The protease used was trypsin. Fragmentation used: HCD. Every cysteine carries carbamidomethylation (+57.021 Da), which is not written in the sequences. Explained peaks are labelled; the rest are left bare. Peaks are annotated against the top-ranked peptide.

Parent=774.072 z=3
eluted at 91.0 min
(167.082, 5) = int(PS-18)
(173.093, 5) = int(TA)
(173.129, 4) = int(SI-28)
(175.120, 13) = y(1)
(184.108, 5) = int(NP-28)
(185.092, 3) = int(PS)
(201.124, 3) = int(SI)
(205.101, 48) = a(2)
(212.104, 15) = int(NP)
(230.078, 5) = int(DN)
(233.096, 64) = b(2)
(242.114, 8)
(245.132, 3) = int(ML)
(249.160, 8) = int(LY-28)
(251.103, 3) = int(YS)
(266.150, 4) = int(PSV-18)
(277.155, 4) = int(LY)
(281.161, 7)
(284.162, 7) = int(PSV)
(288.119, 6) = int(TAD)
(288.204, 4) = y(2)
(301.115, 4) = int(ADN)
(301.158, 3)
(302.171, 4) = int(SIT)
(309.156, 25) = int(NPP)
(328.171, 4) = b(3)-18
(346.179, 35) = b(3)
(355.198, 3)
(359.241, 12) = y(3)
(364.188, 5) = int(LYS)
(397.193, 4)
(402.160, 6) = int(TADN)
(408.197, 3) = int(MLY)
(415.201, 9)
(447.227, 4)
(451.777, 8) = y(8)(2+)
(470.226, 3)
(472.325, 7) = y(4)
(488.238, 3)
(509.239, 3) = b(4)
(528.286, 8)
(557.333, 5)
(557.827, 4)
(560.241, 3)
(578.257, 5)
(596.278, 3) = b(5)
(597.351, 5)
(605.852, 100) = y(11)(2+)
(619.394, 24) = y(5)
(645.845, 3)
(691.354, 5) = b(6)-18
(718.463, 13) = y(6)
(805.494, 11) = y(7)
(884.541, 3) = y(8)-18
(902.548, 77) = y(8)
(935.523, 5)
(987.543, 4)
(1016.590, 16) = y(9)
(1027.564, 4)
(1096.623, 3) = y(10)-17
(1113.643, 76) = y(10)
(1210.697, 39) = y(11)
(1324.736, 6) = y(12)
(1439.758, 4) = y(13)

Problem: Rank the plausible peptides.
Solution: {"TMLYSITADNPPNPSVFIALR": "99%"}